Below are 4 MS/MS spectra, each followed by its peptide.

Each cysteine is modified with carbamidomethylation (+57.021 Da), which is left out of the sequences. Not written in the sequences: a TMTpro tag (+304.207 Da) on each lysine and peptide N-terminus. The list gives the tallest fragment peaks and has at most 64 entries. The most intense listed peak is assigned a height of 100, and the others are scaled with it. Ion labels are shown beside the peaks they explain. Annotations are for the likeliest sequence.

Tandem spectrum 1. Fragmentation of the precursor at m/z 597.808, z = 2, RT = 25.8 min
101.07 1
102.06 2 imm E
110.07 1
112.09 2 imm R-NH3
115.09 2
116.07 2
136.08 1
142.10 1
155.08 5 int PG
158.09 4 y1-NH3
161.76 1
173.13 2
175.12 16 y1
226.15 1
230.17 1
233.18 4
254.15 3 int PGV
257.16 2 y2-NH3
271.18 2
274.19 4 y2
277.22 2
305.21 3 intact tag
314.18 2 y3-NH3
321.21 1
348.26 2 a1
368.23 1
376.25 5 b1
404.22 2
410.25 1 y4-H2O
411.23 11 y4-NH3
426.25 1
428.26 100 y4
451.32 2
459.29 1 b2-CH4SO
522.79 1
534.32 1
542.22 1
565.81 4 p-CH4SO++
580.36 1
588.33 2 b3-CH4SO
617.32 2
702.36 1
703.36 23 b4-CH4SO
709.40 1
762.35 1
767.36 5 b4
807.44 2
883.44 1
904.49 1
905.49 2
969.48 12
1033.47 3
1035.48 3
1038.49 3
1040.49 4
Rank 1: AM(+15.99)EDPGVR
Probability correct: 95%
Next best: none in contention
Molecular formula: C43[13C]7H84N12[15N]2O17S
Calculated mass: 1193.6035 Da
Protein: Stalled ribosome sensor GCN1 (GCN1, Q92616)
Residues the ladder does not order: M2-D4, P5-G6

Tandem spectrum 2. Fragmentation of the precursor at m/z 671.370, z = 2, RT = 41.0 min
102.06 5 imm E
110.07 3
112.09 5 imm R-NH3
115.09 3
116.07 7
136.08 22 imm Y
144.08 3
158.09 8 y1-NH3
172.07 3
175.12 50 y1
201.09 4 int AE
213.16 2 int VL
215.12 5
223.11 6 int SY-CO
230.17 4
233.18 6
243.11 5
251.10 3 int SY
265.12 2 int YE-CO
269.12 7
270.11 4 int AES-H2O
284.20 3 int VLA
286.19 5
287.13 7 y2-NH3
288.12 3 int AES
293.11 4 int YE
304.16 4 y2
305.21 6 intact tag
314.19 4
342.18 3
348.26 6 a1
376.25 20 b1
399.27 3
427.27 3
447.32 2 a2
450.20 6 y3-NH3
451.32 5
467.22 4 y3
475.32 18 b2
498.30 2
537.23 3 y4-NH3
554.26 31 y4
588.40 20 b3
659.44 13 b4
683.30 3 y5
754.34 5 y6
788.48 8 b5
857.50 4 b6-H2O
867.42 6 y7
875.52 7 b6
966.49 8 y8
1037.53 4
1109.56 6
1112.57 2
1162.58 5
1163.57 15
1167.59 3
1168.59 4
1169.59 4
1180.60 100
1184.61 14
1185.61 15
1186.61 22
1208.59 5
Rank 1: AVLAESYER
Probability correct: 99%
Next best: none in contention
Molecular formula: C53[13C]7H97N13[15N]2O19
Calculated mass: 1340.7261 Da
Protein: Cytoplasmic aconitate hydratase (ACO1, P21399)
Residues the ladder does not order: none

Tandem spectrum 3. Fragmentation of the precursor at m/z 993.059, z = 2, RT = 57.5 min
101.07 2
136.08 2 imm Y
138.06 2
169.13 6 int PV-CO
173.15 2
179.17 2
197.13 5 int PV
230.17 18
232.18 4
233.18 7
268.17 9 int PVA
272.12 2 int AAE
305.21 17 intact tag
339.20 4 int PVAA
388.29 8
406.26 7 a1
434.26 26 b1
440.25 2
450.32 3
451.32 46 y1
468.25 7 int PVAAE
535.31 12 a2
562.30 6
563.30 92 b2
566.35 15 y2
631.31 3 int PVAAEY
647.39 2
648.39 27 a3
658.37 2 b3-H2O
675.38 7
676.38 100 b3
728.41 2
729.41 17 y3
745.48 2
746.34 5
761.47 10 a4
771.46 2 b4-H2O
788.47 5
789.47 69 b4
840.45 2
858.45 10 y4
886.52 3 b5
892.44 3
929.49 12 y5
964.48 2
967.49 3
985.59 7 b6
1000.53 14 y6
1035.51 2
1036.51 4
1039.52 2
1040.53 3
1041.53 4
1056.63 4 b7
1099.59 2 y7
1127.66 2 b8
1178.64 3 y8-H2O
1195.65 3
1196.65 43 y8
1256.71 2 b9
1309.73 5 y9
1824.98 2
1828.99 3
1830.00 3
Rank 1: EEIIPVAAEYDK
Probability correct: 99%
Next best: none in contention
Molecular formula: C78[13C]14H147N15[15N]4O28
Calculated mass: 1984.1014 Da
Protein: Medium-chain specific acyl-CoA dehydrogenase, mitochondrial (ACADM, P11310)
Residues the ladder does not order: none

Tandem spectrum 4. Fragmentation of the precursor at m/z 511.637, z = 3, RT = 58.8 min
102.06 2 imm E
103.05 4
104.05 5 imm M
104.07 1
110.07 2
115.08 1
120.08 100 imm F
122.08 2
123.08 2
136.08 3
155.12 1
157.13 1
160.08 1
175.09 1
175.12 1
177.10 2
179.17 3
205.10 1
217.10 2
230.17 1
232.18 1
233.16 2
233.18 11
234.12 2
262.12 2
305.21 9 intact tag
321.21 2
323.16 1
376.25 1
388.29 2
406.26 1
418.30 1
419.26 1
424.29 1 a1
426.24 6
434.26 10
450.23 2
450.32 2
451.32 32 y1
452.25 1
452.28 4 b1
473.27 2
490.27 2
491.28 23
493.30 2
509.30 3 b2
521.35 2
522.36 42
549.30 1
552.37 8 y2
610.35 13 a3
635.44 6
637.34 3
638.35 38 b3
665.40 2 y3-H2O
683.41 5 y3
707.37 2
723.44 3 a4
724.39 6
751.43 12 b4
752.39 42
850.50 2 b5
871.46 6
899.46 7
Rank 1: FGELVMTK
Probability correct: 90%
Next best: none in contention
Molecular formula: C58[13C]14H119N11[15N]4O18S
Calculated mass: 1531.8929 Da
Protein: Trifunctional enzyme subunit alpha, mitochondrial (HADHA, P40939)
Residues the ladder does not order: none

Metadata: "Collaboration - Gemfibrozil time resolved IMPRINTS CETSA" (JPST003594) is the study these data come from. This sample is of Homo sapiens origin. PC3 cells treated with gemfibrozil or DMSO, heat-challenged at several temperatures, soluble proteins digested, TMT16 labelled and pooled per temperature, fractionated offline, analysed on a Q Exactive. Digestion protease: trypsin. Fragmentation was carried out by HCD, with Q Exactive as the instrument.